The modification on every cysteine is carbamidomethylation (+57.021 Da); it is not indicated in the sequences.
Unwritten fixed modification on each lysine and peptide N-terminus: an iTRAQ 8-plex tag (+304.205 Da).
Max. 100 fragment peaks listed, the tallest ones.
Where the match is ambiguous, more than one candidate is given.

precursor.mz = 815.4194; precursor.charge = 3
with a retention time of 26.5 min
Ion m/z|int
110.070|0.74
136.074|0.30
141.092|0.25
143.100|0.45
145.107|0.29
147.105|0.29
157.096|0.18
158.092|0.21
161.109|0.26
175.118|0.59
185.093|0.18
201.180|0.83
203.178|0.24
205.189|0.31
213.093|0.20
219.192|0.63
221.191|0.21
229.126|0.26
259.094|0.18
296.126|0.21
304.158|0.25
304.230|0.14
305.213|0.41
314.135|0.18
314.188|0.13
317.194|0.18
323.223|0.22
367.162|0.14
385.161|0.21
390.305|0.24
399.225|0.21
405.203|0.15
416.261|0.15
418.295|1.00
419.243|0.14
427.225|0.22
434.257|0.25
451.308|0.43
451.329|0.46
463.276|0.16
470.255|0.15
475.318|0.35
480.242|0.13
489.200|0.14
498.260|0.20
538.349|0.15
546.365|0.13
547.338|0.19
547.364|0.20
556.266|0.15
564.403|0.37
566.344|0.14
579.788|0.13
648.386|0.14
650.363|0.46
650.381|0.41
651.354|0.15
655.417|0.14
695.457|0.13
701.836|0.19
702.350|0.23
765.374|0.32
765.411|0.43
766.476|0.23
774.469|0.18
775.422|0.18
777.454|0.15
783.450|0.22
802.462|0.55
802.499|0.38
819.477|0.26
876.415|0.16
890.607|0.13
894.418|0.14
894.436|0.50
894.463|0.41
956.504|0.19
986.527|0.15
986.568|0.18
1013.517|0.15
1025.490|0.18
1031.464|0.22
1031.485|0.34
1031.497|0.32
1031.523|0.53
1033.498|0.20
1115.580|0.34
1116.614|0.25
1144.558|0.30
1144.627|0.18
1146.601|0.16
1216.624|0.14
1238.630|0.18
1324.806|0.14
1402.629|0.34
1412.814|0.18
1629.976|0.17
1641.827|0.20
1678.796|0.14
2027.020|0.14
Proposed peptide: EITGNHSDEDIYAMLK
Estimated probability: 90%
Also possible: n/a
PTMs: only the fixed ones; Elemental formula: C92[13C]14H170N26[15N]2O35S; Monoisotopic mass: 2443.2514 Da; Mass error: -6.2 ppm; Bond coverage: 8 of 15; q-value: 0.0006; Neutral mass: 2443.236 Da
What each peak is: 110.070 imm(H), 136.074 imm(Y), 305.213 intact tag, 434.257 b1, 547.338 b2, 564.403 y2, 579.788 b8^2, 648.386 b3, 701.836 b10^2, 766.476 y4, 956.504 b6, 1402.629 b10, 1678.796 b12

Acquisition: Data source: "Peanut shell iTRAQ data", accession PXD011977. Species: Arachis hypogaea. Recorded for this sample: run type: fraction series; material: shell; extract: high-pH reversed-phase peptide fraction; itraq channels: mixed treatment conditions. The protein sample was treated with trypsin for digestion. For these measurements the instrument was TripleTOF 5600.